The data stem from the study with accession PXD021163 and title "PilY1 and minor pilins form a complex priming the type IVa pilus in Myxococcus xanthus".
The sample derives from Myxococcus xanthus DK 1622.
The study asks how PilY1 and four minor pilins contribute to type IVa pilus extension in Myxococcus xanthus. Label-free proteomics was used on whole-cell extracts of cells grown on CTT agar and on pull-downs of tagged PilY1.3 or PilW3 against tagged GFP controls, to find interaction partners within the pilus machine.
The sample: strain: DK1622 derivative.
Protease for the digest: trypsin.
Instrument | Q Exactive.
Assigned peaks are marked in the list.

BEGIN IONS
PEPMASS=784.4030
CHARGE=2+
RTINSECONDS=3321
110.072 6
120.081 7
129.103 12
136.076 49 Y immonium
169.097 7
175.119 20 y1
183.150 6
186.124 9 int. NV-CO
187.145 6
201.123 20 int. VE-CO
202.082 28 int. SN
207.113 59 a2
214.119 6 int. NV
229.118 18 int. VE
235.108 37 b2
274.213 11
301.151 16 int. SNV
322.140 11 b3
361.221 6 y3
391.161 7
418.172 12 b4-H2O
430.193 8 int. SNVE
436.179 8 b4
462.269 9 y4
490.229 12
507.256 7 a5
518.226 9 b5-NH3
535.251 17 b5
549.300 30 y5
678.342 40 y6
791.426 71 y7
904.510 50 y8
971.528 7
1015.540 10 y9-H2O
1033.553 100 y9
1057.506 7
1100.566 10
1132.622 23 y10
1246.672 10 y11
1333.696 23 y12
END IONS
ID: AYSNVEILESTSVR - 99%
Error: +1.6 ppm
Share of listed intensity explained: 88%
Bonds covered: 11 of 13
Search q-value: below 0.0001
Organism: Myxococcus xanthus
Observed mass: 1566.791 Da
Order not fixed by the main ion series: A1-Y2, S12-V13